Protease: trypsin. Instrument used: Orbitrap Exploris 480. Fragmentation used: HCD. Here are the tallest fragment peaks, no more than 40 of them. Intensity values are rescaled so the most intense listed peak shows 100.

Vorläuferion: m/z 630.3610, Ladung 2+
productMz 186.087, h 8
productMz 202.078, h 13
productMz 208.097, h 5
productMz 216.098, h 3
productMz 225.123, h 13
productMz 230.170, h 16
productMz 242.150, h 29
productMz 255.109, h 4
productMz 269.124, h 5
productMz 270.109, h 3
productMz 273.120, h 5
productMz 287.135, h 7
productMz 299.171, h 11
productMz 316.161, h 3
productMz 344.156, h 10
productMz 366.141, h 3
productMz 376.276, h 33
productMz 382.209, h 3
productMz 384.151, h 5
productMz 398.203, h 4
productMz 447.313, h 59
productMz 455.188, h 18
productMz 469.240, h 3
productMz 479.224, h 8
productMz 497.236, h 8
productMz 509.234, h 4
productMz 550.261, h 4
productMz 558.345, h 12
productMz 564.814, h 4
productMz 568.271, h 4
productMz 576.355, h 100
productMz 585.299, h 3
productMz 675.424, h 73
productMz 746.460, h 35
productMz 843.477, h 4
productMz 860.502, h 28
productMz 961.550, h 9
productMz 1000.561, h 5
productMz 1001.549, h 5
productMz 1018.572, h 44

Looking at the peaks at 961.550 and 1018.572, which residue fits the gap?
Here the gap is 57.022, a match for glycine (G) with its residue mass of 57.021.

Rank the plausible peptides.
LQGTNAVEAK[TMT6plex] - near certain

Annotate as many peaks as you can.
186.087 int. QG; 216.098 int. TN; 225.123 b2-NH3; 230.170 tag ion; 242.150 b2; 255.109 int. GTN-H2O; 269.124 int. QGT-H2O; 273.120 int. GTN; 287.135 int. QGT; 299.171 b3; 344.156 int. GTNA; 376.276 y1; 382.209 b4-H2O; 447.313 y2; 497.236 b5-NH3; 558.345 y3-H2O; 564.814 y9-H2O++; 568.271 b6-NH3; 576.355 y3; 585.299 b6; 675.424 y4; 746.460 y5; 843.477 y6-NH3; 860.502 y6; 961.550 y7; 1000.561 y8-H2O; 1001.549 y8-NH3; 1018.572 y8

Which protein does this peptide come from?
Succinate--CoA ligase [ADP-forming] subunit beta (sucC, A0A1Z3W4L7, Chryseobacterium indologenes), residues 359 to 368; it is shared, with other genes numbering 1.

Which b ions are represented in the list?
b2, b3 and b6.

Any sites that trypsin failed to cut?
Missed cleavages: none.

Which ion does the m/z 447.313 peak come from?
The peak at m/z 447.313 comes from y2, that is, the last 2 residues (AK), charge 1+.